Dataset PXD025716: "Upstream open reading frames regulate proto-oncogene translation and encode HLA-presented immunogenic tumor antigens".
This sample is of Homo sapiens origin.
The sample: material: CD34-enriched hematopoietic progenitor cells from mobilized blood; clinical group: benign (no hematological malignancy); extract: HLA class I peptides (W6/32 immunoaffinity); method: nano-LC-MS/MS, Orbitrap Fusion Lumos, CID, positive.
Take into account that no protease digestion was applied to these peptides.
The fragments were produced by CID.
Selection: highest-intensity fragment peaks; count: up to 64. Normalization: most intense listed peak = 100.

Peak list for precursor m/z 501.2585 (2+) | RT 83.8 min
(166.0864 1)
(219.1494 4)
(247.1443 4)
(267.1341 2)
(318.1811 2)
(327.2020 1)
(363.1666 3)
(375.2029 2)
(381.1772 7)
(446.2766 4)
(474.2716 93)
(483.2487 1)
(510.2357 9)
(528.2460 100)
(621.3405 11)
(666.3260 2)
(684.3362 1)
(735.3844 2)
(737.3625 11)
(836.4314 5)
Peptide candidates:
1. VFAGVFNTF	near certain, 99%
Modified residues: none
Elemental formula: C50H68N10O12
Backbone bonds with an ion: 7 of 8
Protein: Coagulation factor XIII A chain (F13A1, P00488)
Position in protein: 317-325
Taxon: Homo sapiens
Order not fixed by the main ion series: V1-F2
Fragment assignments:
(166.0864 1) y(1)
(219.1494 4) a(2)
(247.1443 4) b(2)
(267.1341 2) y(2)
(318.1811 2) b(3)
(327.2020 1) ?
(363.1666 3) y(3)-H2O
(375.2029 2) b(4)
(381.1772 7) y(3)
(446.2766 4) a(5)
(474.2716 93) b(5)
(483.2487 1) ?
(510.2357 9) y(4)-H2O
(528.2460 100) y(4)
(621.3405 11) b(6)
(666.3260 2) y(6)-H2O
(684.3362 1) y(6)
(735.3844 2) b(7)
(737.3625 11) y(7)-H2O
(836.4314 5) b(8)